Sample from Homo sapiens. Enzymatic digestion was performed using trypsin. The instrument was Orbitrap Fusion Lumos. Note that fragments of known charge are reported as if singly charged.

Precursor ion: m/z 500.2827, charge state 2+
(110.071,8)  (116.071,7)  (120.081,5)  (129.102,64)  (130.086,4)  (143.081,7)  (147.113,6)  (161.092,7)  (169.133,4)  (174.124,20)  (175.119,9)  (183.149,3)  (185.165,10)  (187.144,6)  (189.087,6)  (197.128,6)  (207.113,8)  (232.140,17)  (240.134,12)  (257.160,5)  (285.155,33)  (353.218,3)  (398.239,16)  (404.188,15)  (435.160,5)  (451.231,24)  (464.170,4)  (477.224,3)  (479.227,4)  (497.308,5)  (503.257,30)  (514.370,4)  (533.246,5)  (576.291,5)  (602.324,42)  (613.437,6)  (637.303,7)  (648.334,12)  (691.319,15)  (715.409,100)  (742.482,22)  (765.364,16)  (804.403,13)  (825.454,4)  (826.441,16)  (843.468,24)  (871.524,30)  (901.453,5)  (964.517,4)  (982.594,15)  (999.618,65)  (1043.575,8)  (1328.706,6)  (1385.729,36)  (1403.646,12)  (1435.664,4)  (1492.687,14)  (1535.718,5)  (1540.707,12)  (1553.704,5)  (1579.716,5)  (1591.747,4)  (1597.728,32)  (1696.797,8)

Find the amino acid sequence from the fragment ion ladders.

Precursor neutral mass is 998.551 Da (m/z 500.2827, charge state 2+).

y ions: C-terminus first, starting mass water plus a proton (19.018):
y1 175.119: +156.101 = R
y2 232.140: +57.021 = G
y4 404.188: +172.048 = a gap that could be D + G
y5 503.257: +99.069 = V
y6 602.324: +99.067 = V
y7 715.409: +113.085 = L/I
y8 843.468: +128.059 = Q
Beyond the last y ion, up to the whole peptide (MH+): 156.09 = V with the terminal +57.02

b-ion ladder, read starting at the N-terminus, from a single proton (1.007):
b2 285.155: +284.148 = a gap that could be Q + R
b3 398.239: +113.084 = L/I
b4 497.308: +99.069 = V

Putting the steps together: [+57.0215]-VQLVV<172.048>GR. This is not a full sequence. Read L as L or I.

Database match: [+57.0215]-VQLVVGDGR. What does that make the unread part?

GD weighs 172.048, for the gap of 172.048.
Peptide mass: 998.551 Da (calculated).

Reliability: 90%
Ions assigned: a1 (129.102), y1 (175.119), y2 (232.140), a2 (257.160), b2 (285.155), b3 (398.239), y4 (404.188), b4 (497.308), y5 (503.257), y6 (602.324), y7 (715.409), y8-17 (826.441), y8 (843.468)